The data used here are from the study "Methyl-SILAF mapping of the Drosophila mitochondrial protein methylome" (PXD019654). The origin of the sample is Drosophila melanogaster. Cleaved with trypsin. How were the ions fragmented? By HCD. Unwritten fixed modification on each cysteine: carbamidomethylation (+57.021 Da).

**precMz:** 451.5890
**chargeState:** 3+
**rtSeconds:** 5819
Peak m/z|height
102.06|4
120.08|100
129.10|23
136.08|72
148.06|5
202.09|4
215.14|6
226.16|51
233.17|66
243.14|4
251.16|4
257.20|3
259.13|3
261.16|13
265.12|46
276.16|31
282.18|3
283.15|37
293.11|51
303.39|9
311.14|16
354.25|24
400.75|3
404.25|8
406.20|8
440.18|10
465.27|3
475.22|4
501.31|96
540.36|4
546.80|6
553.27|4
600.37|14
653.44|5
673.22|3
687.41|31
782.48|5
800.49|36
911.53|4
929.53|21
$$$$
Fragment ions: 148.06 [y1], 276.16 [y2], 404.25 [y3], 501.31 [y4], 251.16 [y4++], 600.37 [y5], 687.41 [y6], 800.49 [y7], 400.75 [y7++], 929.53 [y8], 465.27 [y8++], 546.80 [y9++], 261.16 [b2], 553.27 [b4], 259.13 [y2-NH3], 782.48 [y7-H2O], 911.53 [y8-H2O], 233.17 [a2], 215.14 [internal-EL-CO], 226.16 [internal-PK], 243.14 [internal-EL], 257.20 [internal-KK], 265.12 [internal-YE-CO], 283.15 [internal-FY-CO], 293.11 [internal-YE], 311.14 [internal-FY], 354.25 [internal-PKK], 406.20 [internal-YEL], 440.18 [internal-FYE], 102.06 [immonium E], 120.08 [immonium F], 136.08 [immonium Y]
Candidates:
1) LFYELSVPKKE, firm, 99%
Molecular formula: C65H101N13O18; Precursor mass error: +4.7 ppm; Bond coverage: 9 of 10; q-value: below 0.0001; Precursor neutral mass: 1351.745 Da; Residues the ladder does not order: L1-F2